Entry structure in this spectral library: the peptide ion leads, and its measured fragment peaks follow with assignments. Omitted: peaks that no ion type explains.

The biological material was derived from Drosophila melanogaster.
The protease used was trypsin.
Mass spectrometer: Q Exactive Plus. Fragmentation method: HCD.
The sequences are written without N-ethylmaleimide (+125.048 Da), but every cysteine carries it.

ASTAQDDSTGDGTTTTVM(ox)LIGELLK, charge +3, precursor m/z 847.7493
[
242.114=34% = b(3)-H2O
260.124=11% = b(3)
260.197=20% = y(2)
300.156=10% = internal IGE
313.151=29% = b(4)-H2O
331.161=17% = b(4)
348.157=12% = internal TVM(ox)
373.281=22% = y(3)
459.220=16% = b(5)
502.325=20% = y(4)
516.313=9% = y(9) 2+
559.346=94% = y(5)
574.247=13% = b(6)
672.429=48% = y(6)
689.274=13% = b(7)
785.514=44% = y(7)
868.551=27% = y(8)-CH4SO
932.549=100% = y(8)
967.620=12% = y(9)-CH4SO
1031.619=45% = y(9)
1049.402=13% = b(11)
1068.670=9% = y(10)-CH4SO
1132.666=44% = y(10)
1189.463=9% = b(13)-H2O
1207.475=10% = b(13)
1233.713=30% = y(11)
1334.762=17% = y(12)
1492.606=9% = b(16)-H2O
]
ID confidence: 99%

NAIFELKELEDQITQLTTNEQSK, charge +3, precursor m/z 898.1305
[
186.087=27% = b(2)
215.139=7% = internal IT
230.114=15% = internal TQ
234.145=12% = y(2)
244.093=9% = internal DQ
271.176=7% = a(3)
282.145=4% = b(3)-NH3
299.171=60% = b(3)
343.198=8% = internal QIT
357.177=4% = internal DQI
362.203=9% = y(3)
373.135=4% = internal EDQ
446.240=6% = b(4)
491.246=10% = y(4)
515.763=5% = y(9)-H2O 2+
575.286=14% = b(5)
605.289=17% = y(5)
651.834=7% = b(11) 2+
688.369=10% = b(6)
706.337=36% = y(6)
715.862=17% = b(12) 2+
772.406=9% = b(13) 2+
789.375=5% = y(7)-H2O
790.360=5% = y(7)-NH3
807.384=100% = y(7)
813.922=7% = b(14)-H2O 2+
822.928=12% = b(14) 2+
892.458=5% = prec-NH3 3+
902.458=6% = y(8)-H2O
903.448=5% = y(8)-NH3
920.468=63% = y(8)
943.500=10% = b(16) 2+
945.505=10% = b(8)
1030.511=5% = y(9)-H2O
1031.494=14% = y(9)-NH3
1048.528=33% = y(9)
1058.592=18% = b(9)
1131.565=8% = y(10)-H2O
1132.552=29% = y(10)-NH3
1149.575=75% = y(10)
1187.630=18% = b(10)
1189.097=8% = y(20)-NH3 2+
1197.606=19% = y(20) 2+
1245.638=17% = y(11)-NH3
1254.149=5% = y(21) 2+
1262.659=10% = y(11)
1302.660=16% = b(11)
1413.703=5% = b(12)-NH3
1430.717=24% = b(12)
1543.802=13% = b(13)
1644.854=4% = b(14)
]
ID confidence: 99%

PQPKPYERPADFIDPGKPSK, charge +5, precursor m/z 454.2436
[
198.124=6% = a(2)
226.119=23% = b(2)
234.145=7% = y(2)
283.177=8% = internal PGK
298.182=24% = y(6)-H2O 2+
307.187=100% = y(6) 2+
313.187=5% = y(3)-H2O
331.198=23% = y(3)
383.193=6% = internal IDPG
427.220=11% = b(11) 3+
476.243=7% = b(12) 3+
476.577=7% = b(12) 3+ 13C
498.304=5% = y(5)-H2O
516.315=17% = y(5)
606.314=9% = y(16) 3+
613.367=15% = y(6)
640.326=24% = b(11) 2+
713.860=45% = b(12) 2+
770.395=8% = b(13) 2+
827.918=8% = b(14) 2+
]
ID confidence: 99%

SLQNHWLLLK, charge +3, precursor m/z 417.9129
[
87.056=6% = Imm-N
101.071=8% = Imm-Q
110.072=8% = Imm-H
129.103=18% = y(1)-H2O
130.086=12% = y(1)-NH3
147.113=27% = y(1)
159.092=5% = Imm-W
173.129=100% = a(2)
187.144=4% = y(3) 2+
199.181=2% = internal LL-CO
201.123=18% = b(2)
227.176=2% = internal LL
242.150=2% = internal LQ
242.186=2% = y(2)-H2O
252.109=2% = internal NH
260.197=11% = y(2)
373.281=5% = y(3)
405.256=4% = y(6) 2+
453.765=2% = y(7)-NH3 2+
462.277=8% = y(7) 2+
486.365=5% = y(4)
517.795=41% = y(8)-NH3 2+
526.307=6% = y(8) 2+
582.849=6% = y(9) 2+
672.445=8% = y(5)
809.503=4% = y(6)
]
ID confidence: 99%